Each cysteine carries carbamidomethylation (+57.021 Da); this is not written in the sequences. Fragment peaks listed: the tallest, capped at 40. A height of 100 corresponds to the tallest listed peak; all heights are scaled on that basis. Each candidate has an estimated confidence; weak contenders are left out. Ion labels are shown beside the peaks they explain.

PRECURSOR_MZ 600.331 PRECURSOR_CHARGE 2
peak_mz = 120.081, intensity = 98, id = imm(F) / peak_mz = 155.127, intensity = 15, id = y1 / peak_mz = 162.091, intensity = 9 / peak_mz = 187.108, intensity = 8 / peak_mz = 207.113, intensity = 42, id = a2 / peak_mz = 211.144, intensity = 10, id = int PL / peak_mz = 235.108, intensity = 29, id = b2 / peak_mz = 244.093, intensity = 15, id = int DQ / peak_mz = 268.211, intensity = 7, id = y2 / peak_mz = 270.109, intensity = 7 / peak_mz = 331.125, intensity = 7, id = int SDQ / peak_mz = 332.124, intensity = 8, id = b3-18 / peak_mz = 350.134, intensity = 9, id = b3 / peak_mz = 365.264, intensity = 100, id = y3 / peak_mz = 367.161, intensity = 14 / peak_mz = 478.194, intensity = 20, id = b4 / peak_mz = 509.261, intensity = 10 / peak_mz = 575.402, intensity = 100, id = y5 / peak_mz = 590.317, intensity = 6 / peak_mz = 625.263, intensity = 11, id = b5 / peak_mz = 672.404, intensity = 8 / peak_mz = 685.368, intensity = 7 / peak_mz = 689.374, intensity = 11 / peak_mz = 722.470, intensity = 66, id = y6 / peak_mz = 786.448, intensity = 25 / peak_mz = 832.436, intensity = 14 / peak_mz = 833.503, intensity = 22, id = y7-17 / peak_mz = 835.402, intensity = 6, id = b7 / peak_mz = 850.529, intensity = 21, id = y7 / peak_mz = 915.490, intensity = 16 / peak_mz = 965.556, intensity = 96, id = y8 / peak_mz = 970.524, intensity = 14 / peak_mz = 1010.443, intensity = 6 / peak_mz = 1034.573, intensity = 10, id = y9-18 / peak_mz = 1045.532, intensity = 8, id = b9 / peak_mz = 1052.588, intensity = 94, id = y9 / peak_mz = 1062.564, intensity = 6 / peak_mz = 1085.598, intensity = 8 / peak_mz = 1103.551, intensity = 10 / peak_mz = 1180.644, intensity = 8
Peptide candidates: {"FSDQFPLPLK(+8.01)": 0.99}
Mods: a heavy SILAC label on K10
Formula: C52[13C]6H86N10[15N]2O15
Monoisotopic mass: 1198.6478 Da
Bonds covered: 8 of 9
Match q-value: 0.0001
Source protein: Transportin-1 (TNPO1, Q92973)
Location: 880-889
Observed mass: 1198.647 Da

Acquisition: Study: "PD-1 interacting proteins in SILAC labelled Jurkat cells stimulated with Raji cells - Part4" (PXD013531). Sample: Homo sapiens. Conditions of this sample: strain: Jurkat T cells with heavy-labelled Raji B cells; material: PD-1-OST affinity-purified complexes from cell lysate; extract: Strep-Tactin affinity purification. Proteins were cut into peptides with trypsin. Acquisition instrument: Orbitrap Fusion Lumos. Peaks come from MaxQuant's processed lists, in which most multiply charged fragments are given as 1+.